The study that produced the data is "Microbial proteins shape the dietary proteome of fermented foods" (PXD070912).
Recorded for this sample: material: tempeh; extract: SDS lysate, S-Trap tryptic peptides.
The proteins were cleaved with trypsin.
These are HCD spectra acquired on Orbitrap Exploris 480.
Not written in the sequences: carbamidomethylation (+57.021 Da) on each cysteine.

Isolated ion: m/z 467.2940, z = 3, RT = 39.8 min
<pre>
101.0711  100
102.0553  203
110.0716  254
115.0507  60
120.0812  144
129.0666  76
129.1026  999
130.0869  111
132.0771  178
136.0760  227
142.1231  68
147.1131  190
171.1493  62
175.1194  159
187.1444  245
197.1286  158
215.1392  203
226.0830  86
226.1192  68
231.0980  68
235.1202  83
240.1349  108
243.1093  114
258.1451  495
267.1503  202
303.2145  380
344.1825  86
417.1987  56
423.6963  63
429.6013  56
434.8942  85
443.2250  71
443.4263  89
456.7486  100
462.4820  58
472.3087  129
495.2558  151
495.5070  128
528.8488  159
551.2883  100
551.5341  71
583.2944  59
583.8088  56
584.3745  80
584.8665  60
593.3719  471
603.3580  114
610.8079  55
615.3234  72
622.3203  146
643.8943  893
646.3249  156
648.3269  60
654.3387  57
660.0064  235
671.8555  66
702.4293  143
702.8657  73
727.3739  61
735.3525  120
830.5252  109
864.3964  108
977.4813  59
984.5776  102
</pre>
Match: ITELLKVGKDKR (confidence 0.99)
Theoretical neutral mass: 1398.8558 Da; Matched intensity: 36%; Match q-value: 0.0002; Order not shown by the fragments: G8-D10
Peaks accounted for:
175.1194	y1 +R
303.2145	y2 +K
603.3580	y5 +GKD
702.4293	y6 +V
830.5252	y7 +K
472.3087	y8 2+ +L
528.8488	y9 2+ +L
593.3719	y10 2+ +E
643.8943	y11 2+ +T
429.6013	y11 3+
215.1392	b2 +IT
344.1825	b3 +E
197.1286	b2-H2O
187.1444	a2
102.0553	imm E